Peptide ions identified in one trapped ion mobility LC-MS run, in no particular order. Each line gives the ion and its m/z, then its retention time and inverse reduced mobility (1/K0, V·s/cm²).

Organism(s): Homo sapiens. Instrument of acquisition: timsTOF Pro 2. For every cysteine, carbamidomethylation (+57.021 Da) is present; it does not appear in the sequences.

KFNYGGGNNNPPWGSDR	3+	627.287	47.6	0.821
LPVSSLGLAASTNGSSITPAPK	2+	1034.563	71.3	1.233
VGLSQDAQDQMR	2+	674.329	40.8	0.979
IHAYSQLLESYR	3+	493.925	57.2	0.824
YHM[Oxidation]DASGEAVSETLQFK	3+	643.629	56.5	0.975
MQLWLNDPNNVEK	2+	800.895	68.4	1.058
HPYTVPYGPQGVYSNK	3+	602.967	51.5	0.887
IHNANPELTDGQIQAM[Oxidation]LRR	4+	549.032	50.0	0.883
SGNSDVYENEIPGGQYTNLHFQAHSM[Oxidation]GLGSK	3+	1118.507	64.5	1.136
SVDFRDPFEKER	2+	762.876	53.2	1.057
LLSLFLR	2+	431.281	79.9	0.820
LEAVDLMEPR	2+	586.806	64.1	0.935
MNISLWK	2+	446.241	65.0	0.801
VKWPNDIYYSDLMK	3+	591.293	74.4	0.871
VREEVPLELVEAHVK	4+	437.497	63.0	0.797
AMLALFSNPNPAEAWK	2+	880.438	88.0	1.118
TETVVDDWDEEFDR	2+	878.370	74.6	1.101
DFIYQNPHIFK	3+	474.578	65.0	0.804
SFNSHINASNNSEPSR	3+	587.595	28.8	0.834
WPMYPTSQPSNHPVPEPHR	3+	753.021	53.0	0.980
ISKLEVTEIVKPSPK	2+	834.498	52.1	1.159
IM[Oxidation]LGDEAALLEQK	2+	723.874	70.8	1.025